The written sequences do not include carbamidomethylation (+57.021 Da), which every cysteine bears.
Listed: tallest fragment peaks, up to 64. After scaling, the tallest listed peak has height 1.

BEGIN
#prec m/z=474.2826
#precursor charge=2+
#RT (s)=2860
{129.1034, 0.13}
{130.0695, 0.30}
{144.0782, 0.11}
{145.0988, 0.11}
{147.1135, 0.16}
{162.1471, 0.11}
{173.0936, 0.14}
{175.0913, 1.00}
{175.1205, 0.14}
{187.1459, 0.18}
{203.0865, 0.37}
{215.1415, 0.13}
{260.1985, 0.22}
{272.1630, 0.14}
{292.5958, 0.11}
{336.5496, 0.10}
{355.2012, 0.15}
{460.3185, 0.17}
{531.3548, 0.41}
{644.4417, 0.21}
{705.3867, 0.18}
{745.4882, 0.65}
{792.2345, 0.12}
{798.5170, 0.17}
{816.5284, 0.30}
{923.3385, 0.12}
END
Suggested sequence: MATLASIIK
Est. probability: 0.99
Elemental formula: C42H78N10O12S | Precursor mass error: -1.6 ppm | Bond coverage: 7 of 8 | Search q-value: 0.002 | Neutral mass: 946.551 Da | Peptide ends: one end was not made by the enzyme
Ion assignments:
y1-H2O	129.1034
int AT-CO	145.0988
y1	147.1135
int AT	173.0936
a2	175.0913
int TL-CO	187.1459
b2	203.0865
int TL	215.1415
y2	260.1985
int LAS	272.1630
y4	460.3185
y5	531.3548
y6	644.4417
y7	745.4882
y8-H2O	798.5170
y8	816.5284

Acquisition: The enzyme used for digestion was trypsin. Setup: Orbitrap Exploris 480, HCD.